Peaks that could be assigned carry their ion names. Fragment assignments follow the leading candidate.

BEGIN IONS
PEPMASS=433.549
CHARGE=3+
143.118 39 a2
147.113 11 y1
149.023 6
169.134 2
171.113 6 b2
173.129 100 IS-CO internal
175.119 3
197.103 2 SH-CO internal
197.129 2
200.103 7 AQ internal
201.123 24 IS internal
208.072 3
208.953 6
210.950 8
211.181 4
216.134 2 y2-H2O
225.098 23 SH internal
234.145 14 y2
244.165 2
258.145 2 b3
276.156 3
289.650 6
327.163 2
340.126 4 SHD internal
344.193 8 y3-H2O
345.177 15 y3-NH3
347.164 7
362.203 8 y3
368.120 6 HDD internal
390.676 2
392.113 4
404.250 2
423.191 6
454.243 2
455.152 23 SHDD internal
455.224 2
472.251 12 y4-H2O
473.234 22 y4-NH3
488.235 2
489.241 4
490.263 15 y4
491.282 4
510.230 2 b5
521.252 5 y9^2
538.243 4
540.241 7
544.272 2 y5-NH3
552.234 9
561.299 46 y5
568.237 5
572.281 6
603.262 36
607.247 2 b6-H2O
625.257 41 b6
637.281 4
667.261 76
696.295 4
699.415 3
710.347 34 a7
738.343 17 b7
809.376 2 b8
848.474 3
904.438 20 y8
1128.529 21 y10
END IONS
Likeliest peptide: GISHDDIAQQSK (prob. 99%)
Elemental formula: C53H87N17O21; Monoisotopic mass: 1297.6262 Da; Explained intensity: 69%; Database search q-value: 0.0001; Protein's organism: Mus musculus; Residues whose order the peaks leave open: G1-I2

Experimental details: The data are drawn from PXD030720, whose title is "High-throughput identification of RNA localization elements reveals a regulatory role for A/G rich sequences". The biological material was derived from Mus musculus. Sample details: material: RNA pull-down eluate from differentiated neuronal cell lysate; extract: desthiobiotinylated RNA affinity purification. Proteolytic enzyme: trypsin. MS instrument: Q Exactive HF. The peak lists were processed by MaxQuant, which moves fragments of known charge to their 1+ m/z.